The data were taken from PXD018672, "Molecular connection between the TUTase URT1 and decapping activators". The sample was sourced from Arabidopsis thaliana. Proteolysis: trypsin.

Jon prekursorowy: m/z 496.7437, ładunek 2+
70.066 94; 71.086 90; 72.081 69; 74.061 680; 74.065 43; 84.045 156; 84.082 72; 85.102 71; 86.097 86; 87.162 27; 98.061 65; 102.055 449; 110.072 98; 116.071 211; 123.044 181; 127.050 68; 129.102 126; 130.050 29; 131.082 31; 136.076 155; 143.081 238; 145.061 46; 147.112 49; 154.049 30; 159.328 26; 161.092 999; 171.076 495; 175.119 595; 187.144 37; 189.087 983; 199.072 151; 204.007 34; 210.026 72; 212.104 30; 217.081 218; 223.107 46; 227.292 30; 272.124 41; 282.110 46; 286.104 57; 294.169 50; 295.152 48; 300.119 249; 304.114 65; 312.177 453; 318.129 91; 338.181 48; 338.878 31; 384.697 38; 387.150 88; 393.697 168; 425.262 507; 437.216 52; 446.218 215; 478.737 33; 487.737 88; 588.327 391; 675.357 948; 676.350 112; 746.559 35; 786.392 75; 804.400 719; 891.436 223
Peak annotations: a1 = 74.061 | immonium E-H2O = 84.045 | immonium L/I = 86.097 | immonium E = 102.055 | immonium H = 110.072 | immonium Y = 136.076 | a2 = 161.092 | b2-H2O = 171.076 | y1 = 175.119 | b2 = 189.087 | internal SE-H2O = 199.072 | internal SE = 217.081 | internal SES-H2O = 286.104 | y2-H2O = 294.169 | y2-NH3 = 295.152 | b3-H2O = 300.119 | internal SES = 304.114 | y2 = 312.177 | b3 = 318.129 | y5^2 = 338.181 | b4-H2O = 387.150 | y6-H2O^2 = 393.697 | y3 = 425.262 | y7-H2O^2 = 437.216 | y7^2 = 446.218 | precursor-H2O^2 = 487.737 | y4 = 588.327 | y5 = 675.357 | y6-H2O = 786.392 | y6 = 804.400 | y7 = 891.436
Peptide: TSESYLHR (0.99)
Mods: none
Calculated mass: 991.4723 Da
Error: +0.5 ppm
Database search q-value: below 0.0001
Precursor neutral mass: 991.473 Da
Stretches of unproven order: none